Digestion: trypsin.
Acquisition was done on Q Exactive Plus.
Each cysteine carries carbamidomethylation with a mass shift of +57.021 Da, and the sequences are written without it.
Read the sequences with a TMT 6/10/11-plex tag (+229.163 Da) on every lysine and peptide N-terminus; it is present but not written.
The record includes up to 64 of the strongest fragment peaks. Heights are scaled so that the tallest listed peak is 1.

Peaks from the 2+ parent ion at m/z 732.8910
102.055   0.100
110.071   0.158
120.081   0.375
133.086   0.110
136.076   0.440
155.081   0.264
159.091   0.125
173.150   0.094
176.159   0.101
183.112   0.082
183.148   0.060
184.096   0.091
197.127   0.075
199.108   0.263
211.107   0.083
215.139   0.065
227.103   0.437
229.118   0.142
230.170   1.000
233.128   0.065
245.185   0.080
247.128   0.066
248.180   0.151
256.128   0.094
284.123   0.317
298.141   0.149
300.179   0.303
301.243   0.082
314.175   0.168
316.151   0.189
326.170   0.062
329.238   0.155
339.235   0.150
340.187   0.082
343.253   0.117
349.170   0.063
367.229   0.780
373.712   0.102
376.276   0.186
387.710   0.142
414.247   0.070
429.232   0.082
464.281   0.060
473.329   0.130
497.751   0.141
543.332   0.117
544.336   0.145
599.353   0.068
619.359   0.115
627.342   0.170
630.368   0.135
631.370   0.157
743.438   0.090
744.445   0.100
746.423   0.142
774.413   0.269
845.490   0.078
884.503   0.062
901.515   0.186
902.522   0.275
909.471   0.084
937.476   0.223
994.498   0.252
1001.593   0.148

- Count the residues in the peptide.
  Its length is 10 residues.

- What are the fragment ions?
  y2 +LL 245.185; b1 +H 367.229; b2 +P 464.281; b3 +Y 627.342; b4 +F 774.413; b5 +Y 937.476; b6 +G 994.498; b6^2+ 497.751; a1 339.235; a3 599.353; int GPE 284.123; int PEL 340.187; imm(E) 102.055; imm(H) 110.071; imm(F) 120.081; imm(Y) 136.076; whole tag 230.170

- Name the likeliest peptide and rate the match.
  1) HPYFYGPELL	99%

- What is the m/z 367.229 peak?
  The m/z 367.229 peak is b1, meaning the first residue (H), charge 1+.

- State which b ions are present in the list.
  b1, b2, b3, b4, b5 and b6.

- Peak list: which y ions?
  y2.

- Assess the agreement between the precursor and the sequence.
  The calculated m/z is 732.8899, so the error is +1.5 ppm.